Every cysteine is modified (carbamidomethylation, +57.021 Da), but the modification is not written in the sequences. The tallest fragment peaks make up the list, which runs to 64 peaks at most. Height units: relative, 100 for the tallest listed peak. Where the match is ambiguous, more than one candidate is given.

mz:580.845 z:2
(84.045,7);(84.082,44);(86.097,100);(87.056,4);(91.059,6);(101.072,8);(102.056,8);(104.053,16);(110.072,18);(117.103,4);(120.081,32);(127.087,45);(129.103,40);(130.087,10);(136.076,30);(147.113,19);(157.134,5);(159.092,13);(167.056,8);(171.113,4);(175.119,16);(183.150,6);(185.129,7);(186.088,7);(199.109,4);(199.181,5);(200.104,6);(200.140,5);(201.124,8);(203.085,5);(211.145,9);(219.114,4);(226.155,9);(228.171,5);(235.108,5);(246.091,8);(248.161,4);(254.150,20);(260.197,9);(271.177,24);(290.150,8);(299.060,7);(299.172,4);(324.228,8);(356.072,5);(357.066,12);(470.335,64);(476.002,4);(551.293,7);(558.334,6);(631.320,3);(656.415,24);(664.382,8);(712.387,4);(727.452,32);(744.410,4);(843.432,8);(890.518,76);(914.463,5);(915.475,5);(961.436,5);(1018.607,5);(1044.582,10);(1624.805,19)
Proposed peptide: VK[+43.0058]YAWPLIK - probable, 85%
PTMs: carbamylation on K2
Chemical formula: C58H89N13O12
Share of listed intensity explained: 59%
Backbone bonds with an ion: 6 of 8
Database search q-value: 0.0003
Organism: Enterobacter cloacae
Neutral mass: 1159.675 Da
Residues whose order the peaks leave open: V1-K2, P6-L7
Peak assignments: [(147.113, "y1"), (260.197, "y2"), (470.335, "y4"), (656.415, "y5"), (727.452, "y6"), (890.518, "y7"), (271.177, "b2"), (129.103, "y1-H2O"), (130.087, "y1-NH3"), (1044.582, "y8-NH3"), (254.150, "b2-NH3"), (183.150, "int PL-CO"), (211.145, "int PL"), (235.108, "int YA"), (324.228, "int PLI"), (84.082, "imm(K-NH3)"), (86.097, "imm(L/I)"), (136.076, "imm(Y)"), (159.092, "imm(W)")]

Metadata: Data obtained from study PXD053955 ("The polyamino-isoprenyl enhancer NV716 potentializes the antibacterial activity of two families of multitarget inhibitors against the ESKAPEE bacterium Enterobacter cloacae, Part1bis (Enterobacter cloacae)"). Organism of origin: Enterobacter cloacae. The sample: strain: ATCC 23355; material: cell lysate; extract: streptavidin enrichment of click-labelled proteins. Peptides were produced with trypsin as the protease. Mass spectrometer used: Q Exactive Plus. Fragment m/z values are singly charged equivalents where a charge could be assigned, and as recorded otherwise.